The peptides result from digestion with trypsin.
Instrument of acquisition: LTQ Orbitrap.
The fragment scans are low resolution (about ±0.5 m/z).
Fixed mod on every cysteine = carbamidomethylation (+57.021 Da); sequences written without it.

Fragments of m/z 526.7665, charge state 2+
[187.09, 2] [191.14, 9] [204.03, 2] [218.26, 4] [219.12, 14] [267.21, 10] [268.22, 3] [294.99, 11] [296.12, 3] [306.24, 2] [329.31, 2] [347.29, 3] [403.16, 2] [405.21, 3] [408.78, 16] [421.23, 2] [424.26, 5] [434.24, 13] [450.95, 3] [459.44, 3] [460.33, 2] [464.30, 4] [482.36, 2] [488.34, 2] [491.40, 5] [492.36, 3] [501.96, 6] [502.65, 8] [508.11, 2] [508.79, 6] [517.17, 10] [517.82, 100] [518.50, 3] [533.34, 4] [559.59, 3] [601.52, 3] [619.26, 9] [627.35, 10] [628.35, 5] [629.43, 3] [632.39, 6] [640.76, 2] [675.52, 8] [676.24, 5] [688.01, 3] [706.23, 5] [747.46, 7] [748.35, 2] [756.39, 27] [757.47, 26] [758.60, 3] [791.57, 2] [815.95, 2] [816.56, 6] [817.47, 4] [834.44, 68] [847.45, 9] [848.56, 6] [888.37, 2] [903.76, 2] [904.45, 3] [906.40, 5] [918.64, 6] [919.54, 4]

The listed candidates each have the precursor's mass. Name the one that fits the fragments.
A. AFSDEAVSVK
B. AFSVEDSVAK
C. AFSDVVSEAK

Option C.

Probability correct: 0.99
Ion assignments:
| m/z | ion |
|---|---|
| 191.14 | a2 |
| 218.26 | y2 |
| 219.12 | b2 |
| 267.21 | y5 2+ |
| 306.24 | b3 |
| 347.29 | y3 |
| 403.16 | b4-H2O |
| 408.78 | y8-H2O 2+ |
| 421.23 | b4 |
| 434.24 | y4 |
| 517.82 | precursor-H2O 2+ |
| 533.34 | y5 |
| 619.26 | b6 |
| 632.39 | y6 |
| 747.46 | y7 |
| 748.35 | y7 isotope |
| 834.44 | y8 |
| 888.37 | b9-H2O |
| 906.40 | b9 |